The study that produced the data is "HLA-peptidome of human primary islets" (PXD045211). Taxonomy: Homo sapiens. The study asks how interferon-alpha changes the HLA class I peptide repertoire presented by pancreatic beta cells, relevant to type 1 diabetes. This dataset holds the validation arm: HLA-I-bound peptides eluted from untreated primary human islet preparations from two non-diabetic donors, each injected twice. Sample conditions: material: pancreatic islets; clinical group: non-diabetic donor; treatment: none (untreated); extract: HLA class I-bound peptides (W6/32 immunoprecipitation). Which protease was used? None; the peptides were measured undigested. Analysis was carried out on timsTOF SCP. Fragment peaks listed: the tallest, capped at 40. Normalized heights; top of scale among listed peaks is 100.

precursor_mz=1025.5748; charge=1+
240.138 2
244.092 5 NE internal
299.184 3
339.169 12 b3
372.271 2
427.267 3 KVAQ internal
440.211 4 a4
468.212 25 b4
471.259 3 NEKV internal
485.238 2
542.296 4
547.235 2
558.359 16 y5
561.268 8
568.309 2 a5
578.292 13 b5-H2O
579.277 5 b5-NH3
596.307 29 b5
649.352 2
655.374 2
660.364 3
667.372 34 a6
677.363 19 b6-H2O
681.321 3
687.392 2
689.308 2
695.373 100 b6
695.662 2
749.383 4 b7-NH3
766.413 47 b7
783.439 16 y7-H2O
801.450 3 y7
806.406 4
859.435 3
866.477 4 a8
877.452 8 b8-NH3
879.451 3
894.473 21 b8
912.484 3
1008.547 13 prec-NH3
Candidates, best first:
- [Gln->pyro-Glu]-QLNEKVAQL [99%]
Elemental formula: C45H76N12O15
Error: +11.9 ppm
Backbone bonds with an ion: 7 of 8
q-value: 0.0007
Protein's organism: Homo sapiens
Residues the ladder does not order: Q1-L2